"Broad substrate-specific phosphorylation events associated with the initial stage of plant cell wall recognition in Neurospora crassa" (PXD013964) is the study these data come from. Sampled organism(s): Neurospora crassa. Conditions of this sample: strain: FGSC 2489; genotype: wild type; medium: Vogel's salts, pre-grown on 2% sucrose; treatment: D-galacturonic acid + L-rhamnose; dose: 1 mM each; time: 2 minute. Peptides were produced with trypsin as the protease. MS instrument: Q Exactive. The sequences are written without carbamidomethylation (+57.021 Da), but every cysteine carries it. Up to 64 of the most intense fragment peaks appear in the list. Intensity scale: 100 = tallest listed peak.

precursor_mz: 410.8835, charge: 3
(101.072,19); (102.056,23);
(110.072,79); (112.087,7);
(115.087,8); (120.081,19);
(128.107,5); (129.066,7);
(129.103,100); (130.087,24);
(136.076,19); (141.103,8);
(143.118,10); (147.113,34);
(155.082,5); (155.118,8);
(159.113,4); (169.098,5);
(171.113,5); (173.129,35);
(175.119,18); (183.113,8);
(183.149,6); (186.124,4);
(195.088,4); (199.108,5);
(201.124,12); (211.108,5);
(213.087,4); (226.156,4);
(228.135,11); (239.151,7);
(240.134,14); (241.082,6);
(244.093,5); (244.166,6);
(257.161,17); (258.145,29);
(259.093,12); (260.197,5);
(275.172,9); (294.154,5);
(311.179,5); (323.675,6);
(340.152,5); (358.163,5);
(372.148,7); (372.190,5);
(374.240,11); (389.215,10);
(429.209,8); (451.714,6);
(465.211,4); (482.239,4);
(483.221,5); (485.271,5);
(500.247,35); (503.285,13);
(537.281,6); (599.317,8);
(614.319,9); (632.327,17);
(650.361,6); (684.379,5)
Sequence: KQDGAVEEVQK, very high
Monoisotopic mass: 1229.6252 Da | Matched intensity: 55% | Bonds covered: 9 of 10 | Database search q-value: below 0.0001 | Protein: precorrin-2 dehydrogenase (NCU07585, Q7SBH1) | Precursor neutral mass: 1229.629 Da
Fragment matches: 101.072 Imm-Q | 102.056 Imm-E | 120.081 b2-H2O^2 | 129.103 y1-H2O | 130.087 y1-NH3 | 147.113 y1 | 228.135 int. GAV | 239.151 b2-H2O | 240.134 b2-NH3 | 244.093 int. DGA | 257.161 b2 | 258.145 y2-NH3 | 275.172 y2 | 340.152 int. VEE-H2O | 358.163 int. VEE | 372.190 b3 | 374.240 y3 | 429.209 b4 | 482.239 b5-H2O | 483.221 b5-NH3 | 485.271 y4-H2O | 500.247 b5 | 503.285 y4 | 599.317 b6 | 614.319 y5-H2O | 632.327 y5